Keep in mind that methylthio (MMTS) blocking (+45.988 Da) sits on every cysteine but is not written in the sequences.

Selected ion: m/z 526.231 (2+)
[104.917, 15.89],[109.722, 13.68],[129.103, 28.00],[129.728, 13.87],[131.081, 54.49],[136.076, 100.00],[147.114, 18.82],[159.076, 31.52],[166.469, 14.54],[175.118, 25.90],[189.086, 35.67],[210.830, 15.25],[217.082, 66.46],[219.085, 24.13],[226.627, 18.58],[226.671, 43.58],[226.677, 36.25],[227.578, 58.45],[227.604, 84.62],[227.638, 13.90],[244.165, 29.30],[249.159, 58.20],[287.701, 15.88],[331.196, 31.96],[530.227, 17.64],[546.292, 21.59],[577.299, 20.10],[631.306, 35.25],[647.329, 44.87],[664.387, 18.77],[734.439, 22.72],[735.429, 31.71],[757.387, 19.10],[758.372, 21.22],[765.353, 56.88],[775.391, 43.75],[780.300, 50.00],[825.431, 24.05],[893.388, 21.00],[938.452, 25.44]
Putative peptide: SALCNADSPK
Confidence: 0.99
Molecular formula: C41H70N12O16S2
Calculated mass: 1050.4474 Da
Intensity explained: 23%
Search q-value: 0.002
From protein: Sister chromatid cohesion protein PDS5 homolog A (PDS5A, Q29RF7)
Location: 1090-1099
Order not shown by the fragments: S1-A2, N5-D7
Annotation:
* 147.114 = y(1) +K
* 244.165 = y(2) +P
* 331.196 = y(3) +S
* 631.306 = y(6) +NAD
* 780.300 = y(7) +C
* 893.388 = y(8) +L
* 159.076 = b(2) +SA
* 129.103 = y(1)-18
* 131.081 = a(2)

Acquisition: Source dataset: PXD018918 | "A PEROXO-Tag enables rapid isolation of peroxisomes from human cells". Taxonomy: Homo sapiens. Conditions of this sample: strain: HEK293T; material: whole-cell lysate; extract: none (whole-cell digest); pool: Control-PEROXO and HA-PEROXO cells combined, high pH fractionated. Digested with trypsin. Instrument = Q Exactive HF-X.